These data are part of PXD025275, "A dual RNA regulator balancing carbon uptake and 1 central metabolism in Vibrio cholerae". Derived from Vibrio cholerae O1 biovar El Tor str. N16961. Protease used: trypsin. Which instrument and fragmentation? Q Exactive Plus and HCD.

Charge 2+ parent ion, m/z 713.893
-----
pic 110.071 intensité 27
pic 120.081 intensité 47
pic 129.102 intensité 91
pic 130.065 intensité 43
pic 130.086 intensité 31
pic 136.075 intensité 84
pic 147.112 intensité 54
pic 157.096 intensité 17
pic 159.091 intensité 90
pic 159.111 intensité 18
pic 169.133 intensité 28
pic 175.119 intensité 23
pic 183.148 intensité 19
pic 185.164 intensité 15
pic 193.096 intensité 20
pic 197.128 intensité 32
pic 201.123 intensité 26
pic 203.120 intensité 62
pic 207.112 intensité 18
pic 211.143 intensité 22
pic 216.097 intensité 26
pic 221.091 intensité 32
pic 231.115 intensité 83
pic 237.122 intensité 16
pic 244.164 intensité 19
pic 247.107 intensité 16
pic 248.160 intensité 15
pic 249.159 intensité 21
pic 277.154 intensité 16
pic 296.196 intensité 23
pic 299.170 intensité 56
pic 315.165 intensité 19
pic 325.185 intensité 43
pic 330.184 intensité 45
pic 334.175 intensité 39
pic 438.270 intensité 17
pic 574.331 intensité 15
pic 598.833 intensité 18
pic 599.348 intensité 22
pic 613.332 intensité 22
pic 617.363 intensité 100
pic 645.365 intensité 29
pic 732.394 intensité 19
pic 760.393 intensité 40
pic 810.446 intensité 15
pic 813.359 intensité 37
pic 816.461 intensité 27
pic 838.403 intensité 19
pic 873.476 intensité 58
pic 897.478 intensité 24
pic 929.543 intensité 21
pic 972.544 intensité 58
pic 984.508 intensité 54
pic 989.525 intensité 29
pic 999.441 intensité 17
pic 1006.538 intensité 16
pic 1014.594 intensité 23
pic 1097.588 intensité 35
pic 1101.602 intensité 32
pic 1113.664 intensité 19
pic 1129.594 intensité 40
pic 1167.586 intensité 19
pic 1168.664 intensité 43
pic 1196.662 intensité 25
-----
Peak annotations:
mz,ion
110.071,imm(H)
129.102,y1-H2O
130.086,y1-NH3
147.112,y1
203.120,a2
231.115,b2
299.170,int LNA
330.184,b3
598.833,y11^2+
810.446,y7
897.478,y8
984.508,y9
1097.588,y10
1167.586,b11
1196.662,y11
Putative IDs:
1. MVVLSSHDLNAIK, near certain, 99%
Chemical formula: C62H107N17O19S
Calculated mass: 1425.7650 Da
Cleavages seen: 7 of 12
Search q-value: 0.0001
Protein: Lipopolysaccharide/O-antigen transport protein (VC_0247, Q9KVA2)
Observed mass: 1425.771 Da